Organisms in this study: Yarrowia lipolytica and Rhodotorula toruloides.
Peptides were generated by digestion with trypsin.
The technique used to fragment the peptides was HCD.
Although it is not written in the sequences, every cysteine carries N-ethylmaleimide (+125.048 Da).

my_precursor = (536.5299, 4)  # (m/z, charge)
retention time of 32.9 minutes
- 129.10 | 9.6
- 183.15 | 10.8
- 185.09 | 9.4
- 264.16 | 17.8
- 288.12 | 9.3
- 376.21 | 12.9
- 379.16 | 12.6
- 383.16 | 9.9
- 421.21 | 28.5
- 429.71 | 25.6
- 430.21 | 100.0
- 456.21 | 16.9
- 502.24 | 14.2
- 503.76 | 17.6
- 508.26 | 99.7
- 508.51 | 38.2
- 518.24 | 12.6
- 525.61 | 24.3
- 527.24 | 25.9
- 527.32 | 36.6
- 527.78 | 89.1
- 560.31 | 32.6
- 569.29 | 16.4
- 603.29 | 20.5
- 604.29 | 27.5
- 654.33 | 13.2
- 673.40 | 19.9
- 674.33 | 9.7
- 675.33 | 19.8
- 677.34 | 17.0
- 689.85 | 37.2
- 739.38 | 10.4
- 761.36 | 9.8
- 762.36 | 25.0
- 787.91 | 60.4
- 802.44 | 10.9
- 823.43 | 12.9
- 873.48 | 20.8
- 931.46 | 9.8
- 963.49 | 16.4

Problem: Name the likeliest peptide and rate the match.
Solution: LPASEAPVATDKPDSHPPVSK
Match probability: 99%

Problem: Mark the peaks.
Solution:
ion	m/z
y1-H2O	129.10
a2	183.15
y5++	264.16
int ASE	288.12
y7++	376.21
int DKPD	456.21
y20++++	508.26
y20++++ iso1	508.51
y15+++	525.61
y5	527.32
b6	569.29
y12++	654.33
y20+++	677.34
y13++	689.85
y14++	739.38
y15++	787.91
y16++	823.43
y18++	931.46
y9	963.49